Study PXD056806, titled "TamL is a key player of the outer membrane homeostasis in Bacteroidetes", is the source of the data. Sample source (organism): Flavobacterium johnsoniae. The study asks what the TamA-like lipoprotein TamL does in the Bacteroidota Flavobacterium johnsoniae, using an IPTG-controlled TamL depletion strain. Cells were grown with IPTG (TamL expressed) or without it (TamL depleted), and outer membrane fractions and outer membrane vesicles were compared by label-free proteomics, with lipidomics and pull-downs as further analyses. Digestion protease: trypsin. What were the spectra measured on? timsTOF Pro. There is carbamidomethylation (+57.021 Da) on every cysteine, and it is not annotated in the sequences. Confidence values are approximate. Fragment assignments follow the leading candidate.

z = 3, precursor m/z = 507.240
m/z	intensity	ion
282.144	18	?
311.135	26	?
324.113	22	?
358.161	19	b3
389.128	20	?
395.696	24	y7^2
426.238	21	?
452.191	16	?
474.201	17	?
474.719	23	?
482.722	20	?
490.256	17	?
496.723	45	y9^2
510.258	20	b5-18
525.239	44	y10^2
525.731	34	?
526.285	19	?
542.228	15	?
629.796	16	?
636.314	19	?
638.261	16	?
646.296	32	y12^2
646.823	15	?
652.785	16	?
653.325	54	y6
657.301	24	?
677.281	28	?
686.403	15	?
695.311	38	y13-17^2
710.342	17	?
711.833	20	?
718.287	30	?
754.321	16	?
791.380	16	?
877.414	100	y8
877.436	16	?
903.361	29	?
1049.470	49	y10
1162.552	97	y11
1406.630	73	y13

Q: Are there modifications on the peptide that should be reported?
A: None to report.

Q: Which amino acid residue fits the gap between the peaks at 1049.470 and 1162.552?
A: The gap equals 113.082 and corresponds to leucine or isoleucine (L/I), which has a residue mass of 113.084.

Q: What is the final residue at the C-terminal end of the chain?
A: Lysine, K.

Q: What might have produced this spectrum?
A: LDEIGDSHFSSNAK (confidence 0.99)

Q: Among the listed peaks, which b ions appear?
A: b3.

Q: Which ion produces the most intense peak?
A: For m/z 877.414, the assignment is y8: the last 8 residues (SHFSSNAK), charge 1+.

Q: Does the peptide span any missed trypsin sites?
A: No site was missed.

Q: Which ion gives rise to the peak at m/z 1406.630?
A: The m/z 1406.630 peak is y13, meaning the last 13 residues (DEIGDSHFSSNAK), charge 1+.